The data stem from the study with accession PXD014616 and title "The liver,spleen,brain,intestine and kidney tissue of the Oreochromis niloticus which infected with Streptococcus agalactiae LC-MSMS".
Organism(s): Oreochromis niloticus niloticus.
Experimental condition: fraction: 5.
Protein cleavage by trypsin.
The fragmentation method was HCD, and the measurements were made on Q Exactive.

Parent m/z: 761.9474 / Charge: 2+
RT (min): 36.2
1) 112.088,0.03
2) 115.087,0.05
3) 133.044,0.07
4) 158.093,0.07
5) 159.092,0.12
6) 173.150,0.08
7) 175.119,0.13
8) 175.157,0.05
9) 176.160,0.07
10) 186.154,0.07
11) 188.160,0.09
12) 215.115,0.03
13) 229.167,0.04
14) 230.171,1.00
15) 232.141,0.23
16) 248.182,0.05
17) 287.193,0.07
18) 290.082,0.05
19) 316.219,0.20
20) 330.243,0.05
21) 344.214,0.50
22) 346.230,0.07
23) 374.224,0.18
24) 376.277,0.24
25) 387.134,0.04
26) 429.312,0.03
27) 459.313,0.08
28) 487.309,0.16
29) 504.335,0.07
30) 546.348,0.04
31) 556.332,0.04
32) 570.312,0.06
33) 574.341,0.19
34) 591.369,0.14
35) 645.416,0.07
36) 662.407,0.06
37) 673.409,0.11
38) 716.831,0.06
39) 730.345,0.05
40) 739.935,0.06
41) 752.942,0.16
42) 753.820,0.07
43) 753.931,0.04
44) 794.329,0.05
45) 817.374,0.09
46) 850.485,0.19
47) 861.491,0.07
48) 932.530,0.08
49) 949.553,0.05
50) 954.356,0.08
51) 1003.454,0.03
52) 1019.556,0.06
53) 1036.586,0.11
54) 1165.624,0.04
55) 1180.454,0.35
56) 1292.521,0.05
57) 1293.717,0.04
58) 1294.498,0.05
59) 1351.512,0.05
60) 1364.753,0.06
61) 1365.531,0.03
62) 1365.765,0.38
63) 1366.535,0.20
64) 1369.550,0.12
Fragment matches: 230.171 = cleaved tag, 376.277 = y1, 850.485 = y6, 574.341 = b4, 374.224 = b2, 487.309 = b3, 752.942 = p-H2O++, 591.369 = y3, 1036.586 = y8, 673.409 = b5, 459.313 = a3, 932.530 = b8, 504.335 = y2, 861.491 = b7, 287.193 = b1, 346.230 = a2, 645.416 = a5, 1019.556 = b9, 662.407 = y4, 949.553 = y7, 546.348 = a4, 556.332 = b4-H2O
Putative peptide: [TMT6plex]-GSLSVSTASQK[TMT6plex], probability 0.99
PTMs: a TMT 6/10/11-plex tag on the N-terminus and a TMT 6/10/11-plex tag on K11
Formula: C59[13C]8H117N15[15N]2O22
Calculated monoisotopic mass: 1521.8768 Da
Precursor error: +2.3 ppm
Explained intensity: 45%
Backbone bonds with an ion: 9 of 10
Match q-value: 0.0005
From protein: Ependymin (LOC100699761, I3KPN7)
Organism: Oreochromis niloticus
Termini: one end was not made by the enzyme
Order not shown by the fragments: S6-T7